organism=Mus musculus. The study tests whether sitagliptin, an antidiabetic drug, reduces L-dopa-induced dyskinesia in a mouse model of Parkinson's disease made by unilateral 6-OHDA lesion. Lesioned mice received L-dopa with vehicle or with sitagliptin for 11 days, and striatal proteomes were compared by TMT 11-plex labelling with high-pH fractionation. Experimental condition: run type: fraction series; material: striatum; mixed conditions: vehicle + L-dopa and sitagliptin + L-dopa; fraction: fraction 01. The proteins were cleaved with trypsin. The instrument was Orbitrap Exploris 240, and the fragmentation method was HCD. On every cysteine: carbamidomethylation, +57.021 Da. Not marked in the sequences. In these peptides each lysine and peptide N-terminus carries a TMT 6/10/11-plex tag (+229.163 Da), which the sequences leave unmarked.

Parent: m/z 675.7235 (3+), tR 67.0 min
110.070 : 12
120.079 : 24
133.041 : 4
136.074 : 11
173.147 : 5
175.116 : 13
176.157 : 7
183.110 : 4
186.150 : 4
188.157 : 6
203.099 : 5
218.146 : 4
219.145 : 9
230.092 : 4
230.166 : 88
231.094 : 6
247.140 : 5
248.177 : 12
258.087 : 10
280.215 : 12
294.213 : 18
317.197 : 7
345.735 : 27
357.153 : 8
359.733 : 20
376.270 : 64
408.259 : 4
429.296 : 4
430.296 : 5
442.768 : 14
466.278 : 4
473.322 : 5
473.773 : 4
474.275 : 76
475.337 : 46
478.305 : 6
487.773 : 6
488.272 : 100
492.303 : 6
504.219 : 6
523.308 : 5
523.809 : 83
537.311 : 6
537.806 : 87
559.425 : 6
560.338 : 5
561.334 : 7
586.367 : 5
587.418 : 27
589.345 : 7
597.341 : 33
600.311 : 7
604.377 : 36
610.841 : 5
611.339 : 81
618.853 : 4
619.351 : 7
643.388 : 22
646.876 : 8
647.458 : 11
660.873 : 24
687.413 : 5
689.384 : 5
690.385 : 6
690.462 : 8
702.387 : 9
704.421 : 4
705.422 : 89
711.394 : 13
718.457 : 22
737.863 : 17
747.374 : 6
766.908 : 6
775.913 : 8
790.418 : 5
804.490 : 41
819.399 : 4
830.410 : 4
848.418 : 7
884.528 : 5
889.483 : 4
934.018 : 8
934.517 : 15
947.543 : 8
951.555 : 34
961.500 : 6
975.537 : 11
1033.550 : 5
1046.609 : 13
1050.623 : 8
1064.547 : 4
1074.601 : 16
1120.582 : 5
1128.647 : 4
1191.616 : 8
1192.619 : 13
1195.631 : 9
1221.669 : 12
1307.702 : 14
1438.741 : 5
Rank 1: KMPCVFVTEVK (almost certain)
Theoretical neutral mass: 2024.1771 Da | Backbone bonds with an ion: 10 of 10 | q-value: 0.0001 | Residues whose order the peaks leave open: none
Identified fragments: 488.27: b4^2+ | 705.42: y4 | 230.17: whole tag | 537.81: b5^2+ | 611.34: b6^2+ | 376.27: y1 | 475.34: y2 | 804.49: y5 | 604.38: y3 | 951.56: y6 | 587.42: b1 | 120.08: immonium F | 660.87: b7^2+ | 718.46: b2 | 359.73: b2^2+ | 294.21: b1^2+ | 1074.60: b5 | 1307.70: y9 | 711.39: b8^2+ | 1046.61: a5 | 1221.67: b6 | 975.54: b4 | 258.09: int PC | 219.15: int VF-28 | 702.39: b8-18^2+ | 775.91: b9^2+ | 1050.62: y7 | 690.46: a2 | 947.54: a4 | 357.15: int PCV | 766.91: b9-18^2+ | 231.09: int TE | 504.22: int PCVF | 559.43: a1 | 247.14: int VF | 687.41: y4-18 | 586.37: y3-18 | 1438.74: y10 | 203.10: int TE-28 | 230.09: int PC-28 | 133.04: immonium C(cam) | 408.26: b3^2+